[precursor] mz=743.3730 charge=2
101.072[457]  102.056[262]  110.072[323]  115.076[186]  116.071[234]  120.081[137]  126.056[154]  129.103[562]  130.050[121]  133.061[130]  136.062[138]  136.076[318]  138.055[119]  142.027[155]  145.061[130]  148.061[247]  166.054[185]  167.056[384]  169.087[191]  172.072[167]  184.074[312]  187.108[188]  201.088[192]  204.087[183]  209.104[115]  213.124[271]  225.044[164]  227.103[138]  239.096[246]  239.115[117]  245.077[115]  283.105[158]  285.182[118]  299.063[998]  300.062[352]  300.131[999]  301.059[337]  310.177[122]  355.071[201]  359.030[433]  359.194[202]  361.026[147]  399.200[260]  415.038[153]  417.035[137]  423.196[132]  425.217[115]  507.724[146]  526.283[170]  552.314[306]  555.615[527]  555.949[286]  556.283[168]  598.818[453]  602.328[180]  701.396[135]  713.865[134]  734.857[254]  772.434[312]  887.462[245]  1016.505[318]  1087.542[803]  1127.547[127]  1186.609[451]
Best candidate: NGQVAEDAVSRPKD
Match probability: 99%
Other candidates: nothing close
Theoretical neutral mass: 1484.7219 Da
Cleavages seen: 9 of 13
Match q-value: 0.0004
Residues whose order the peaks leave open: N1-G2, S10-R11, P12-D14
Fragment matches: [(300.131, "b3+"), (1087.542, "y10+"), (101.072, "Q immonium"), (1186.609, "y11+"), (1016.505, "y9+"), (772.434, "y7+"), (102.056, "E immonium"), (399.200, "b4+"), (734.857, "precursor-NH3++"), (887.462, "y8+"), (359.194, "y3+"), (602.328, "y5+"), (172.072, "b2+"), (283.105, "b3-NH3+"), (701.396, "y6+"), (1127.547, "b11+")]

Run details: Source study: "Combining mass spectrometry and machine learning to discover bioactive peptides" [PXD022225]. Organism of origin: Mus musculus. Heat-stabilized tissue extracted with 0.5% acetic acid or 6 M urea, 10 kDa MWCO filtration, C8 StageTips, no reduction/alkylation; nano-LC C18 160 min gradient on Q Exactive/QE HF, top6 HCD DDA. Sample details: material: brain; strain: C57BL/KS; genotype: Lepr db/+; health: lean control; time: age 15 weeks. No protease was added before measurement. The spectra were recorded with HCD fragmentation.